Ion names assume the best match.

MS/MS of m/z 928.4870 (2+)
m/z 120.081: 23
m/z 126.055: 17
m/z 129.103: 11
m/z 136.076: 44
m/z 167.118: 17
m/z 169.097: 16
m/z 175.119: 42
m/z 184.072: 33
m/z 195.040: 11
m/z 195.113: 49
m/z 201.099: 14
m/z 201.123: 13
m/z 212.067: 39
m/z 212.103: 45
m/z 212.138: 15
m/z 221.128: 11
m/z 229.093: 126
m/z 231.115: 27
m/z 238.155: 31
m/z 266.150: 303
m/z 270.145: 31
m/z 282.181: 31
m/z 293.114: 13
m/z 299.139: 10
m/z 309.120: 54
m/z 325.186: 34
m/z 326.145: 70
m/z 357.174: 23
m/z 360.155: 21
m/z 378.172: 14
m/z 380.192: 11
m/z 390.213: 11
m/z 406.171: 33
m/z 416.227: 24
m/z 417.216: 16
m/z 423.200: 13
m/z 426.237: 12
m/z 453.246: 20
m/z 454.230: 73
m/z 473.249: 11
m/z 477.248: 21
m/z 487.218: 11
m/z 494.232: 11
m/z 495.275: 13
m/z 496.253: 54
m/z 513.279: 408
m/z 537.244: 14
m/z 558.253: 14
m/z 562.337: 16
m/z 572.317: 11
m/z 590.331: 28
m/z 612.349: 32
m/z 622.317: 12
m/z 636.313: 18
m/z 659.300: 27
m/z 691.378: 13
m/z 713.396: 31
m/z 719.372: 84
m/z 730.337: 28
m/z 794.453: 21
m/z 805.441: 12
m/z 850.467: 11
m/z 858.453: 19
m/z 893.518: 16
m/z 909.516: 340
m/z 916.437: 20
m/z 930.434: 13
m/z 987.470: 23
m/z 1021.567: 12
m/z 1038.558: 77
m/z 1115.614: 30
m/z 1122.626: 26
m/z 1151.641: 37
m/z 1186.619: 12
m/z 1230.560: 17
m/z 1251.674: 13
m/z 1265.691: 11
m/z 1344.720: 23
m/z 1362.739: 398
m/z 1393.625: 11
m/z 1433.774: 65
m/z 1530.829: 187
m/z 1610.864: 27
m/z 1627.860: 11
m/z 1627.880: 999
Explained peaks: 175.119 (y1 +R), 416.227 (y4 +PGS), 513.279 (y5 +P), 612.349 (y6 +V), 713.396 (y7 +T), 909.516 (y9 +PV), 1038.558 (y10 +E), 1151.641 (y11 +L), 1265.691 (y12 +N), 1362.739 (y13 +P), 1433.774 (y14 +A), 1530.829 (y15 +P), 1627.880 (y16 +P), 229.093 (b2 +NN), 326.145 (b3 +P), 423.200 (b4 +P), 494.232 (b5 +A), 496.253 (y5-NH3), 794.453 (y8-H2O), 1344.720 (y13-H2O), 1610.864 (y16-NH3), 805.441 (y16-H2O++), 212.067 (b2-NH3), 309.120 (b3-NH3), 406.171 (b4-NH3), 930.434 (b9-NH3), 201.099 (a2), 167.118 (int(PP-CO)), 169.097 (int(PA)), 195.113 (int(PP)), 201.123 (int(VT)), 212.103 (int(NP)), 266.150 (int(PPA)), 325.186 (int(PNL)), 357.174 (int(NLE)), 380.192 (int(NPPA)), 454.230 (int(PNLE)), 477.248 (int(PPAPN)), 590.331 (int(PPAPNL)), 622.317 (int(PAPNLE))
Match: NNPPAPNLEPVTVPPGSR (very strong, 99%)
Molecular formula: C81H130N24O26
Monoisotopic mass: 1854.9588 Da
Precursor error: +0.3 ppm
Bond coverage: 13 of 17
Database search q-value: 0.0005
Stretches of unproven order: P10-V11, P15-S17

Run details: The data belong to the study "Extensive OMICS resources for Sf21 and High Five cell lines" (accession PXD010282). The study's record names Spodoptera frugiperda and Trichoplusia ni. Enzyme: trypsin. The peak lists were processed by MaxQuant, which moves fragments of known charge to their 1+ m/z.